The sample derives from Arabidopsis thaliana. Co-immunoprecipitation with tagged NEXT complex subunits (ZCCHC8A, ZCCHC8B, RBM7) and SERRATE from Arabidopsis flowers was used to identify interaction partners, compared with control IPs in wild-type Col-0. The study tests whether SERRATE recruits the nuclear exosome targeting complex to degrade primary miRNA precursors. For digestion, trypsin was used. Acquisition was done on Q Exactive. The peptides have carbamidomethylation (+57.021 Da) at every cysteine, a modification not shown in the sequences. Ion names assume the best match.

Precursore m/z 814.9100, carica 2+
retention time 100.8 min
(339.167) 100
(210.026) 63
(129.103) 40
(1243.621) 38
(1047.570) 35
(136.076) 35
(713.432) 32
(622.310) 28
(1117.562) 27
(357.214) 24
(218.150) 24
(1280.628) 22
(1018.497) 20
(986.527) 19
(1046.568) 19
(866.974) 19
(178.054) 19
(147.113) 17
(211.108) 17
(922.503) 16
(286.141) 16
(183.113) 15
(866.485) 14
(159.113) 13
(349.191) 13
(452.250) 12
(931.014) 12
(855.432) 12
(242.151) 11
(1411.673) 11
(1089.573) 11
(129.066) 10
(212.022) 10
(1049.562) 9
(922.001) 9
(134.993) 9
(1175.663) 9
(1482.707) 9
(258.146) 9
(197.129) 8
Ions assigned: 147.113 is y1, 218.150 is y2, 349.191 is y3, 286.141 is b3, 855.432 is b8, 1018.497 is b9, 1117.562 is b10, 1280.628 is b11, 1411.673 is b12, 1482.707 is b13, 129.103 is y1-H2O, 258.146 is a3, 1089.573 is a10, 136.076 is immonium Y
First choice: (ac)-AATLGRDQYVYMAK, probability 99%
Mods: acetylation on the N-terminus
Elemental formula: C72H113N19O22S
Calculated monoisotopic mass: 1627.8028 Da
Mass error: +1.6 ppm
Share of listed intensity explained: 32%
Cleavages seen: 7 of 13
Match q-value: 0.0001
Neutral mass: 1627.805 Da
Order not shown by the fragments: A1-T3, L4-Q8